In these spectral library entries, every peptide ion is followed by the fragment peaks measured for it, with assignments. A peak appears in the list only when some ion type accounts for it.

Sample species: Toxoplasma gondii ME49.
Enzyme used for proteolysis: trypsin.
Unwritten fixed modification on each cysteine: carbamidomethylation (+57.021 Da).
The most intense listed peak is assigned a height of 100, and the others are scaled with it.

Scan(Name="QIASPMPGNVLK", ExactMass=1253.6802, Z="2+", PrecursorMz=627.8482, mzs=[147.112, 201.105, 214.155, 224.139, 225.123, 229.099, 242.151, 260.196, 269.124, 295.176, 296.161, 313.185, 368.193, 382.209, 383.192, 400.218, 428.241, 471.755, 473.309, 480.239, 596.287, 618.843, 758.422, 855.476, 878.420, 942.508, 977.486, 995.525, 1013.546, 1090.571, 1126.634], intensities=[10, 9, 60, 17, 8, 8, 23, 7, 4, 12, 17, 13, 6, 11, 12, 8, 16, 7, 2, 4, 5, 82, 11, 100, 6, 36, 11, 5, 77, 6, 3], ion=["y1", "internal PM-CO", "a2", "b2-H2O", "b2-NH3", "internal PM", "b2", "y2", "internal PGN", "b3-H2O", "b3-NH3", "b3", "internal PGNV", "b4-H2O", "b4-NH3", "b4", "y8^2+", "y9^2+", "y4", "b5-NH3", "internal PMPGNV", "p-H2O^2+", "y7", "y8", "b9-H2O", "y9", "b10-H2O", "y10-H2O", "y10", "b11-H2O", "y11"])
Probability: 99%

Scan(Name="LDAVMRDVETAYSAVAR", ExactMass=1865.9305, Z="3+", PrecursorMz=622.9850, mzs=[171.113, 173.118, 201.123, 229.120, 251.103, 300.158, 333.682, 369.207, 401.196, 416.261, 484.240, 503.295, 556.774, 582.289, 592.290, 616.977, 666.354, 669.344, 725.860, 734.864, 737.396, 775.394, 784.397, 801.391, 810.911, 819.923, 838.436, 877.426, 882.455, 967.484, 1029.503, 1112.554, 1130.555, 1201.589], intensities=[9, 15, 35, 56, 9, 31, 8, 11, 9, 30, 10, 79, 7, 8, 17, 9, 100, 11, 10, 41, 39, 9, 24, 17, 17, 90, 35, 75, 9, 14, 21, 11, 8, 22], ion=["internal AV", "y3^2+", "a2", "b2", "internal YS", "b3", "y6^2+", "y7^2+", "b7^2+", "y4", "y9^2+", "y5", "b10-H2O^2+", "y11-H2O^2+", "b11-H2O^2+", "p-H2O^3+", "y6", "y12^2+", "y13-H2O^2+", "y13^2+", "y7", "y14-H2O^2+", "y14^2+", "b7", "y15-H2O^2+", "y15^2+", "y8", "y16^2+", "b8-H2O", "y9", "b9", "b10-H2O", "b10", "b11"])
Probability: 99%

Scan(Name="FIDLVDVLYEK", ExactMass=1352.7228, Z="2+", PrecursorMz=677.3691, mzs=[147.113, 233.165, 261.160, 276.156, 328.186, 376.186, 439.220, 443.213, 505.267, 552.304, 651.371, 766.399, 865.467, 978.553, 1093.579], intensities=[8, 100, 16, 5, 10, 26, 8, 6, 6, 9, 12, 21, 30, 18, 95], ion=["y1", "a2", "b2", "y2", "internal DLV", "b3", "y3", "internal DLVD", "internal VLYE", "y4", "y5", "y6", "y7", "y8", "y9"])
Probability: 99%

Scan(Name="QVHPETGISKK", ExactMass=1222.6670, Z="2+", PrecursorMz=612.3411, mzs=[147.113, 200.139, 210.124, 216.134, 228.134, 275.207, 347.182, 348.166, 362.240, 365.193, 430.247, 466.240, 475.241, 489.772, 498.777, 530.282, 532.345, 539.286, 573.277, 574.260, 585.287, 603.335, 603.827, 633.392, 732.330, 762.431, 841.477, 844.434, 845.414, 859.488, 862.442, 931.462, 949.475, 978.536, 996.548, 1059.562, 1060.541, 1077.569, 1095.614], intensities=[13, 6, 10, 7, 3, 1, 13, 15, 6, 23, 1, 1, 1, 5, 30, 3, 1, 3, 2, 3, 2, 100, 85, 3, 2, 2, 3, 2, 4, 60, 4, 3, 2, 2, 17, 1, 4, 5, 1], ion=["y1", "a2", "b2-H2O", "internal SK", "b2", "y2", "b3-H2O", "b3-NH3", "y3", "b3", "y8^2+", "b9-H2O^2+", "b9^2+", "y9-H2O^2+", "y9^2+", "b10-H2O^2+", "y5", "b10^2+", "b5-H2O", "b5-NH3", "internal PETGIS", "p-H2O^2+", "p-NH3^2+", "y6", "b7-NH3", "y7", "y8-H2O", "b8-H2O", "b8-NH3", "y8", "b8", "b9-H2O", "b9", "y9-H2O", "y9", "b10-H2O", "b10-NH3", "b10", "y10"])
Probability: 99%